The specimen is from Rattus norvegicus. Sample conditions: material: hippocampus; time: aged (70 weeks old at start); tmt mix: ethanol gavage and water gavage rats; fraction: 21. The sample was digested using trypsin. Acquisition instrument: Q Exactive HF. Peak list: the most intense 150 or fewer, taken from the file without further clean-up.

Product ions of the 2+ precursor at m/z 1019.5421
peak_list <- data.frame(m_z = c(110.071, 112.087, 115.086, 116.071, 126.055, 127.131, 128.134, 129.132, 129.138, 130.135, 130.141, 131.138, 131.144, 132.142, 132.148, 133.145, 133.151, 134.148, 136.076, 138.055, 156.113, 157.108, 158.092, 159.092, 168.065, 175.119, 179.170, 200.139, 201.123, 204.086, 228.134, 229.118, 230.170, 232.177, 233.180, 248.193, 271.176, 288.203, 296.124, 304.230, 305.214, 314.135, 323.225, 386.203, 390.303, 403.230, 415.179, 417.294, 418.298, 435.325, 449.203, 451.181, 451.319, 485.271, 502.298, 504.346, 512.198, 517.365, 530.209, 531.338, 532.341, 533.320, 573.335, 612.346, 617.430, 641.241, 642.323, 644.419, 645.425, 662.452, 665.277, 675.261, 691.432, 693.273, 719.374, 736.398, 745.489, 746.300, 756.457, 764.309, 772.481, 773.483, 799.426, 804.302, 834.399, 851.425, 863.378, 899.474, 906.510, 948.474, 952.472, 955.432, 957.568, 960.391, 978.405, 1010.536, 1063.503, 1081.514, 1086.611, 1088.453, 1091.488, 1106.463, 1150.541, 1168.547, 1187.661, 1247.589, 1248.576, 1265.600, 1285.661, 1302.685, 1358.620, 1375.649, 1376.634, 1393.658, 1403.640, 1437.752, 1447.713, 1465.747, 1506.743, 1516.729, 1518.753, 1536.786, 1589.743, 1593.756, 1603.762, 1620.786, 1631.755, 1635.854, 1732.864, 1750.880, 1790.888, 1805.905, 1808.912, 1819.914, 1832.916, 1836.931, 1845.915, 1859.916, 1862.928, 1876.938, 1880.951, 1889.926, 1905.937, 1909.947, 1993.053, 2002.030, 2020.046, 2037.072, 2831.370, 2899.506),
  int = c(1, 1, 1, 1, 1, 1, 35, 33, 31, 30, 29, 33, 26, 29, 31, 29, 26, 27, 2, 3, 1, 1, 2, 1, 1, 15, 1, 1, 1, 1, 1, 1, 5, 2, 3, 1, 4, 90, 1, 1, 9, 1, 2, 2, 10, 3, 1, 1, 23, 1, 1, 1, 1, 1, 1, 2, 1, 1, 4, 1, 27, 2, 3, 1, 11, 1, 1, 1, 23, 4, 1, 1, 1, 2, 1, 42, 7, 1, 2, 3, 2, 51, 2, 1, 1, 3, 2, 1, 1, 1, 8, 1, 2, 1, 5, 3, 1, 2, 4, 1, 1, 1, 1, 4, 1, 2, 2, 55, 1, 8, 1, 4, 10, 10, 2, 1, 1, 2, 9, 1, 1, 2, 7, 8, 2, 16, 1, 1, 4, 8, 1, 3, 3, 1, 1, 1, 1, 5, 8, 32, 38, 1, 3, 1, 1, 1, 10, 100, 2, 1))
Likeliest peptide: [+304.2071]-LNIQPSETDYAVDIR (prob. 99%)
Modifications: a TMTpro tag on the N-terminus
Formula: C83[13C]7H145N21[15N]2O30
Calculated mass: 2037.0703 Da
Precursor mass error: -0.3 ppm
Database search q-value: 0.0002
Protein: UDP-glucose:glycoprotein glucosyltransferase 1 (Uggt1, Q9JLA3)
Species: Rattus norvegicus
Observed mass: 2037.070 Da
Residues whose order the peaks leave open: none
Peak assignments: {"288.203": "y2", "1265.600": "y11", "773.483": "b4", "736.398": "y6", "128.134": "reporter ion", "131.138": "reporter ion", "129.132": "reporter ion", "129.138": "reporter ion", "132.148": "reporter ion", "130.135": "reporter ion", "133.145": "reporter ion", "132.142": "reporter ion", "130.141": "reporter ion", "532.341": "b2", "134.148": "reporter ion", "131.144": "reporter ion", "133.151": "reporter ion", "418.298": "b1", "645.425": "b3", "1620.786": "y14", "175.119": "y1", "617.430": "a3", "1393.658": "y12", "390.303": "a1", "1376.634": "y12-NH3", "305.214": "tag ion", "1506.743": "y13", "952.472": "y8", "1302.685": "b9", "1750.880": "b13", "745.489": "a4", "1732.864": "b13-H2O", "530.209": "PSETD internal", "1168.547": "y10", "1086.611": "b7", "271.176": "y2-NH3", "1375.649": "y12-H2O", "403.230": "y3", "1010.536": "precursor-H2O++", "573.335": "y5", "851.425": "y7", "1603.762": "y14-NH3", "504.346": "a2", "1536.786": "b11", "1081.514": "y9", "136.076": "Imm-Y", "158.092": "y1-NH3", "756.457": "b4-NH3", "386.203": "y3-NH3", "1465.747": "b10", "957.568": "b6", "1247.589": "y11-H2O", "1248.576": "y11-NH3", "693.273": "PSETDY internal", "502.298": "y4", "1285.661": "b9-NH3", "201.123": "DI-CO internal", "1635.854": "b12", "1187.661": "b8", "834.399": "y7-NH3", "228.134": "NI internal", "296.124": "PSE-H2O internal", "1063.503": "y9-H2O", "314.135": "PSE internal", "200.139": "NI-CO internal", "229.118": "DI internal", "1150.541": "y10-H2O", "449.203": "DYAV internal", "415.179": "PSET internal", "157.108": "y1-H2O", "112.087": "Imm-R-NH3", "127.131": "reporter ion", "719.374": "y6-NH3", "485.271": "y4-NH3", "1437.752": "a10", "451.181": "TDYA internal"}